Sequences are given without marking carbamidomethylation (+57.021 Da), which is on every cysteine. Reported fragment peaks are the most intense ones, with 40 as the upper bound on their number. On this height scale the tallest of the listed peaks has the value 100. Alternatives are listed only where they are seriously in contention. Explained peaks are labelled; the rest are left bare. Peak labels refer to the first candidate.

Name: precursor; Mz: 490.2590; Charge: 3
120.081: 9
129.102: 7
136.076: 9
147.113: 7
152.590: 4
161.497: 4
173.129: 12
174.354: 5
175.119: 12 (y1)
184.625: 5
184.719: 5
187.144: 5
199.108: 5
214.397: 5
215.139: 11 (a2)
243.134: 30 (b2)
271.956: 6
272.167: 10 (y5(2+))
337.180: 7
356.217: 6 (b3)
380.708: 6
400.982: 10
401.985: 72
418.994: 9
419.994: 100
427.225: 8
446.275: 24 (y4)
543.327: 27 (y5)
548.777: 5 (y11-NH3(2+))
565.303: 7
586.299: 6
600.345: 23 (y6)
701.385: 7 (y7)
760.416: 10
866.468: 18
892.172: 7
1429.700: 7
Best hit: LELPEGETGPSAIR
How sure: 99%
Elemental formula: C63H105N17O23
Calculated monoisotopic mass: 1467.7569 Da
Precursor error: -1.2 ppm
Bonds covered: 7 of 13
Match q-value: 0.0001
Observed mass: 1467.755 Da
Stretches of unproven order: L1-E2, P4-E7, S11-I13

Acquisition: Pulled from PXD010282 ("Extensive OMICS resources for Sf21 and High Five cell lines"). Species in the dataset: Spodoptera frugiperda and Trichoplusia ni. Recorded for this sample: strain: High Five; material: cells; extract: tryptic peptides, high pH reversed-phase prefractionated; method: MaxQuant Andromeda peak list, HCD FTMS. Proteolytic enzyme: trypsin. Fragment m/z values are singly charged equivalents where a charge could be assigned, and as recorded otherwise.